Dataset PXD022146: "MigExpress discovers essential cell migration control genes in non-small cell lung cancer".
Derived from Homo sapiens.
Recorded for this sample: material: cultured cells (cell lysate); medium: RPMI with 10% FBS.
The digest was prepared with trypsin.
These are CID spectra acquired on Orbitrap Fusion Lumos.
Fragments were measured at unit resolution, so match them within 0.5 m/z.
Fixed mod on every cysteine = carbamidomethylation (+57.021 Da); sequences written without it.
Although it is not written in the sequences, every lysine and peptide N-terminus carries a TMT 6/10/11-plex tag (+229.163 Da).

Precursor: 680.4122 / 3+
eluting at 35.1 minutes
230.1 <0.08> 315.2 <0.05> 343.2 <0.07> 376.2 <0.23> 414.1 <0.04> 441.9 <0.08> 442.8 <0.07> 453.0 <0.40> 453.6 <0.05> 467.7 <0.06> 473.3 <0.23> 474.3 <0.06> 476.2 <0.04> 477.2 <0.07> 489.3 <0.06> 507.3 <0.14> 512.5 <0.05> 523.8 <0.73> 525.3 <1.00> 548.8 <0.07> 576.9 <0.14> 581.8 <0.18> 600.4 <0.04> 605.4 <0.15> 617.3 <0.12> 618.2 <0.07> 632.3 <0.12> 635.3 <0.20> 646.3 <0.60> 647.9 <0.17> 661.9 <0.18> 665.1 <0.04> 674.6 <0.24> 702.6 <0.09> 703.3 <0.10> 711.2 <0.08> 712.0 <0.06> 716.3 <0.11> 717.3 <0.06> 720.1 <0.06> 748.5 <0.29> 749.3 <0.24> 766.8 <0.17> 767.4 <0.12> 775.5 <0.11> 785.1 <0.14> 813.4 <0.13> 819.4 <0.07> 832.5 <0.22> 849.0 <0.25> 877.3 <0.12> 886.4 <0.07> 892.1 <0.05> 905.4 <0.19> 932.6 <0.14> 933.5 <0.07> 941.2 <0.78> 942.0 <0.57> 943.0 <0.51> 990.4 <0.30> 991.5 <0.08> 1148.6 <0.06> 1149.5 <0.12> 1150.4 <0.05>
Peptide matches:
  LAYKDLEIQMK 0.99
Theoretical neutral mass: 2038.2105 Da
Precursor error: +2.1 ppm
Cleavages seen: 9 of 10
From protein: ADP-ribosylation factor GTPase-activating protein 3 (ARFGAP3, Q9NP61)
Organism: Homo sapiens
Peak identities: b5^2 525.3, b7^2 646.3, y6 990.4, y4 748.5, y10^2 849.0, parent-18^3 674.6, y1 376.2, b10^2 832.5, y3 635.3, b6^2 581.8, b9^2 766.8, y2 507.3, y9^2 813.4, y3-18 617.3, y5 877.3, b8^2 703.3, y6 13C 991.5, b1 343.2, b4^2 467.7, y2-18 489.3, a1 315.2, b2 414.1